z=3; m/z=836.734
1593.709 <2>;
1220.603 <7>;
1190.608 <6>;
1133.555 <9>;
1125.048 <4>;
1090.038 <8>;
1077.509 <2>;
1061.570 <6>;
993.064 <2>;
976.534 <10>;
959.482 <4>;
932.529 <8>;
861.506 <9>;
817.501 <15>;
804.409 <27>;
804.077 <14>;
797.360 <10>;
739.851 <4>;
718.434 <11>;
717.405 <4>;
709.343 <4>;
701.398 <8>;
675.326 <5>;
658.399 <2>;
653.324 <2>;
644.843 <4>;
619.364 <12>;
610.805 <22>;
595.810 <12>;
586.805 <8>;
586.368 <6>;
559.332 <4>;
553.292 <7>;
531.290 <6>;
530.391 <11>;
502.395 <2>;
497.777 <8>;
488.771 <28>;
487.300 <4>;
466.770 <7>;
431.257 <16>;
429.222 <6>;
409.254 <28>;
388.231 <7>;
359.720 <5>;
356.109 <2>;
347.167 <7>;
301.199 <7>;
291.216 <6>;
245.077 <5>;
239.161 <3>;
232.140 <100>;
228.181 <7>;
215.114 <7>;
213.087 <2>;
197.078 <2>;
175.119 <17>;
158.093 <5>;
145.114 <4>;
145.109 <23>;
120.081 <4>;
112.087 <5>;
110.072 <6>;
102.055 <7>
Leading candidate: (itraq4)-LK(itraq4)FS(ph)DDEDEEDVVK(itraq4)DGR, very strong
Modified residues: an iTRAQ 4-plex tag on the N-terminus, an iTRAQ 4-plex tag on K2, phosphorylation on S4 and an iTRAQ 4-plex tag on K14
Formula: C95[13C]9H167N25[15N]3O41P
Bonds covered: 12 of 16
From protein: Protein PRRC2B (Prrc2b, Q7TPM1)
Residues: 384-400
Organism: Mus musculus
Measured neutral mass: 2507.180 Da
Order taken from the database: L1-K2, F3-D5, D6-E7
Fragment annotation:
102.055 imm. E
112.087 imm. R-NH3
120.081 imm. F
145.109 intact tag
158.093 y1-NH3
175.119 y1
215.114 y2-NH3
232.140 y2
245.077 DE internal
347.167 y3
359.720 y5++
388.231 K(itraq4)D internal
409.254 y6++
431.257 b5-H3PO4++
466.770 y7++
487.300 VK(itraq4)D internal
488.771 b6-H3PO4++
502.395 a2
530.391 b2
531.290 y8++
553.292 b7-H3PO4++
586.368 DVVK(itraq4) internal
586.805 y9-H2O++
595.810 y9++
610.805 b8-H3PO4++
619.364 y4
653.324 y10++
675.326 b9-H3PO4++
718.434 y5
739.851 b10-H3PO4++
797.360 b11-H3PO4++
804.077 parent-H3PO4+++
804.409 parent-H3PO4+++ isotope
817.501 y6
861.506 b5-H3PO4
932.529 y7
959.482 b5
976.534 b6-H3PO4
1061.570 y8
1090.038 b15-H3PO4++
1190.608 y9
1220.603 b8-H3PO4
1593.709 b11-H3PO4

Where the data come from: Biological source: Mus musculus. Sample conditions: material: primary astrocytes; extract: singly phosphorylated peptides; fraction: 2. enzyme=trypsin. MS instrument: Q Exactive.